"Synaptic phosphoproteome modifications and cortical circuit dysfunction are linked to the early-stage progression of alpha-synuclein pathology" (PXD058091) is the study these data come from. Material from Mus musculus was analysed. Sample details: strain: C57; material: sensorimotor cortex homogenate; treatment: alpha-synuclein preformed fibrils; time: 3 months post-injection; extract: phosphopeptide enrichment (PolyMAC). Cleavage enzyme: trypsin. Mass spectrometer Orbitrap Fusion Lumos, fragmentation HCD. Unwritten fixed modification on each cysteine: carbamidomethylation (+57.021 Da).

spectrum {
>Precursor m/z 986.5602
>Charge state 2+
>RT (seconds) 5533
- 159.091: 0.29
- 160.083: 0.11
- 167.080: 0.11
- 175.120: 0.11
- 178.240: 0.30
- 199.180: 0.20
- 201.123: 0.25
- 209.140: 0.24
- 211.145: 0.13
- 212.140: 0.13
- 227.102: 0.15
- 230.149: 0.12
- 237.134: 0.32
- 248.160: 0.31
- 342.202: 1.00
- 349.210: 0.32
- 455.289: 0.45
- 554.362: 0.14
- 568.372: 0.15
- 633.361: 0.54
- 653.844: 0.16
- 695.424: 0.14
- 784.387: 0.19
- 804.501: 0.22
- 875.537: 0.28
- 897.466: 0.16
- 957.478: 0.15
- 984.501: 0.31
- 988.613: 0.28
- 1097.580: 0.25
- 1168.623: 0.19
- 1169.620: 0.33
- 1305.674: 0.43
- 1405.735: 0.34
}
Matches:
1) ILDLLVHAISINSAYTTK	99%
Mods: none | Monoisotopic mass: 1971.1041 Da | Share of listed intensity explained: 64% | Cleavages seen: 11 of 17 | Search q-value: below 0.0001 | Organism: Mus musculus | Measured neutral mass: 1971.106 Da | Residues the ladder does not order: I1-D3, N12-Y15, T17-K18
Ion assignments: 248.160 y2, 349.210 y3, 784.387 y7, 897.466 y8, 984.501 y9, 1097.580 y10, 1168.623 y11, 1305.674 y12, 342.202 b3, 455.289 b4, 568.372 b5, 804.501 b7, 875.537 b8, 988.613 b9, 230.149 y2-H2O, 199.180 a2, 201.123 int IS, 209.140 int VH-CO, 237.134 int VH